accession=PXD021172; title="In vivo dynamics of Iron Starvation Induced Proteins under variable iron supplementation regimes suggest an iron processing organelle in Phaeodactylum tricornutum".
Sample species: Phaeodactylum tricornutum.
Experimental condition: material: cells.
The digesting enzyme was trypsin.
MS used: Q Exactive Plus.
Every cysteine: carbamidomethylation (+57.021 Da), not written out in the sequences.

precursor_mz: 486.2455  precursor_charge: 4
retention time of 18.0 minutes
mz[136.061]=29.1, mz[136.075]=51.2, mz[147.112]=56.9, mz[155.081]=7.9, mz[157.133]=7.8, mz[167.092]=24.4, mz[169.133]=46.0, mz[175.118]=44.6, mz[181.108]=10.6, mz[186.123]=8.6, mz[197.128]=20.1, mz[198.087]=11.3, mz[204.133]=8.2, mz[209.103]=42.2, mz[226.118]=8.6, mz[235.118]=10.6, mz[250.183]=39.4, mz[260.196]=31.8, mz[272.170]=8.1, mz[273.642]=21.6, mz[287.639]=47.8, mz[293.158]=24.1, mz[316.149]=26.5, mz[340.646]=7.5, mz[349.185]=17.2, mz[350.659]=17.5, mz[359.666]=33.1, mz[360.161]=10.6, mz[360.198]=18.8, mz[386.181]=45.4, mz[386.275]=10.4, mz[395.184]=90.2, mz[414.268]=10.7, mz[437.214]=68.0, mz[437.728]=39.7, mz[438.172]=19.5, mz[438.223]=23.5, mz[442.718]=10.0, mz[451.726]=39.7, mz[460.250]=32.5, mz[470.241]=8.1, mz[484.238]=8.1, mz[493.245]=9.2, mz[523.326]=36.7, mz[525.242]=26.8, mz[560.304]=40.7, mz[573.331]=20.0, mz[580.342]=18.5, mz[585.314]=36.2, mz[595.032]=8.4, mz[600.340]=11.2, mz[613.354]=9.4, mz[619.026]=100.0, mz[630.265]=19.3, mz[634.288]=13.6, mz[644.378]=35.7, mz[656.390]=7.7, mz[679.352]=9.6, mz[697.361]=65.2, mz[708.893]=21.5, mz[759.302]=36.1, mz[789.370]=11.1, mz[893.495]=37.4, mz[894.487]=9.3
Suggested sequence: HALDHGSAIM[Oxidation]PVHGNELK (0.99)
Molecular formula: C83H132N26O26S; Matched intensity: 47%; Cleavages seen: 12 of 17; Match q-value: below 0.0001; Order not shown by the fragments: H1-A2, L3-D4, P11-V12, G14-E16
What each peak is: 395.184: b8^2; 437.214: b4; 697.361: y6; 147.112: y1; 287.639: b5^2; 169.133: int PV-CO; 386.181: b8-H2O^2; 209.103: b2; 560.304: y5; 451.726: b9^2; 359.666: b7^2; 260.196: y2; 525.242: b10^2; 316.149: b6^2; 197.128: int PV; 438.172: int HGNE; 350.659: b7-H2O^2; 349.185: y6^2; 634.288: int PVHGNE; 789.370: b8; 181.108: a2; 442.718: b9-H2O^2; 679.352: y6-H2O; 470.241: parent-CH4SO^4